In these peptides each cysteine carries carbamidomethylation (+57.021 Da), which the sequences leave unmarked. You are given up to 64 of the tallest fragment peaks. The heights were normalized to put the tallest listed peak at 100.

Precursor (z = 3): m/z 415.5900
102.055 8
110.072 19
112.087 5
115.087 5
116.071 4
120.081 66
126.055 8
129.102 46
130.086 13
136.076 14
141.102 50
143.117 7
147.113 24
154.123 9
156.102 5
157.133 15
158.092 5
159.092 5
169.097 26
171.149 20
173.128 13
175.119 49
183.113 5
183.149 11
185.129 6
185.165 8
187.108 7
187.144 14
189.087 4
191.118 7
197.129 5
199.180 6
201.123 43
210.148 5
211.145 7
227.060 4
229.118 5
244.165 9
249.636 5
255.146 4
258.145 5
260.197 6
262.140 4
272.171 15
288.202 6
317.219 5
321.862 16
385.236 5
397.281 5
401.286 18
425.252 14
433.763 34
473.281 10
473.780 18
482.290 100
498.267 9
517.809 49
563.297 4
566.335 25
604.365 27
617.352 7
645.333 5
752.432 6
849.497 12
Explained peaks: 175.119 y1 | 288.202 y2 | 401.286 y3 | 385.236 y6²⁺ | 433.763 y7²⁺ | 482.290 y8²⁺ | 321.862 y8³⁺ | 517.809 y9²⁺ | 566.335 y10²⁺ | 211.145 b2 | 158.092 y1-NH3 | 849.497 y7-NH3 | 425.252 y7-NH3²⁺ | 473.281 y8-H2O²⁺ | 473.780 y8-NH3²⁺ | 183.149 a2 | 563.297 int PPPRD | 112.087 immonium R-NH3
Best candidate: LPAPPPRDLLR, strong
Modified residues: none; Calculated monoisotopic mass: 1243.7401 Da; Intensity explained: 40%; Source protein: V-type proton ATPase 116 kDa subunit a 3 (TCIRG1, Q13488); Precursor neutral mass: 1243.748 Da

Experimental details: Source organism: Homo sapiens. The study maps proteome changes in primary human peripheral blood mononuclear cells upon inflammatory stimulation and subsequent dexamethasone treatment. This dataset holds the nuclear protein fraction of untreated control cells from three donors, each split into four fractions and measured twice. Experimental condition: material: peripheral blood mononuclear cells; treatment: untreated control; extract: nuclear proteins; method: Q Exactive LC-MS/MS. Proteolysis: trypsin. Peptides were fragmented with HCD.